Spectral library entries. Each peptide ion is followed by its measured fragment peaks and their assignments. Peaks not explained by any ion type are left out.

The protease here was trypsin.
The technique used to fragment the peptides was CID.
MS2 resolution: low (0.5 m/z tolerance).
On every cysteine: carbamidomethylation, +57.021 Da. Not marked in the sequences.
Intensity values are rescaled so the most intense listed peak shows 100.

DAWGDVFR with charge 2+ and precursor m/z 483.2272
```text
(175.02 3) y1,
(187.00 15) b2,
(322.10 7) y2,
(355.13 6) b3-H2O,
(373.12 41) b3,
(374.08 6) b3 isotope,
(390.27 100) y6++,
(402.19 8) a4,
(421.25 9) y3,
(422.32 3) y3 isotope,
(430.18 10) b4,
(431.07 2) b4 isotope,
(474.16 19) p-H2O++,
(536.24 10) y4,
(537.30 3) y4 isotope,
(545.10 4) b5,
(593.31 100) y5,
(594.27 27) y5 isotope,
(644.18 6) b6,
(779.35 55) y6,
(780.35 20) y6 isotope,
(791.32 4) b7
```
Probability: 0.99

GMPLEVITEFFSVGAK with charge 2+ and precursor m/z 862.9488
```text
(374.23 5) y4,
(461.17 11) y5,
(608.21 5) y6,
(627.25 14) b6,
(628.20 4) b6 isotope,
(740.34 18) b7,
(741.29 4) b7 isotope,
(755.40 22) y7,
(756.40 8) y7 isotope,
(769.09 100) y14++,
(841.40 21) b8,
(842.60 7) b8 isotope,
(884.46 19) y8,
(952.37 7) b9-H2O,
(970.33 13) b9,
(985.40 26) y9,
(986.45 14) y9 isotope,
(1098.52 25) y10,
(1117.46 5) b10,
(1197.62 6) y11,
(1198.62 5) y11 isotope,
(1351.65 10) b12,
(1432.66 5) b13-H2O,
(1433.74 4) b13-H2O isotope,
(1450.63 6) b13
```
Probability: 0.99

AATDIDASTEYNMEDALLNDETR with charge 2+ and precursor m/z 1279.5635
```text
(634.23 49) y5,
(727.22 12) b8-H2O,
(747.34 80) y6,
(748.34 19) y6 isotope,
(931.33 13) y8,
(957.30 21) b10-H2O,
(1046.56 38) y9,
(1047.36 13) y9 isotope,
(1175.46 30) y10,
(1234.49 21) b12-H2O,
(1235.69 20) b12-H2O isotope,
(1252.53 19) b12,
(1253.48 18) b12 isotope,
(1306.51 29) y11,
(1307.66 29) y11 isotope,
(1383.58 16) b13,
(1420.54 43) y12,
(1421.65 21) y12 isotope,
(1495.47 15) b14-NH3,
(1512.54 32) b14,
(1566.61 17) y13-NH3,
(1583.61 100) y13,
(1584.64 13) y13 isotope,
(1627.62 12) b15,
(1698.65 19) b16,
(1712.67 43) y14,
(1793.64 36) b17-H2O,
(1811.71 47) b17,
(1812.61 12) b17 isotope,
(1813.69 29) y15,
(1900.67 30) y16,
(1906.85 25) b18-H2O,
(1971.72 21) y17,
(1972.60 17) y17 isotope
```
Probability: 0.99

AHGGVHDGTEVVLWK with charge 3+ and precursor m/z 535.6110
```text
(209.06 9) b2,
(266.25 5) b3,
(333.15 7) y2,
(481.42 9) b10++,
(512.25 33) y14+++,
(524.02 100) y9++,
(529.47 38) p-H2O+++,
(690.01 21) y13-H2O++,
(699.06 44) y13++,
(874.42 6) y7,
(1046.57 6) y9
```
Probability: 0.99

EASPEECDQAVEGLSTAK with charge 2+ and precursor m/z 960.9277
```text
(406.25 8) y4,
(576.31 13) y6,
(625.23 5) b6-H2O,
(687.43 3) y7-H2O,
(705.38 32) y7,
(706.21 7) y7 isotope,
(804.41 10) y8,
(805.53 3) y8 isotope,
(817.55 100) y15++,
(851.98 15) y16-H2O++,
(860.98 62) y16++,
(875.54 15) y9,
(1003.56 7) y10,
(1004.53 3) y10 isotope,
(1028.34 3) b9-H2O,
(1099.46 16) b10-H2O,
(1117.54 4) b10,
(1118.53 13) y11,
(1119.65 3) y11 isotope,
(1198.42 10) b11-H2O,
(1216.56 6) b11,
(1278.54 15) y12,
(1279.47 3) y12 isotope,
(1345.54 7) b12,
(1407.69 9) y13,
(1515.58 7) b14,
(1516.68 4) b14 isotope
```
Probability: 0.99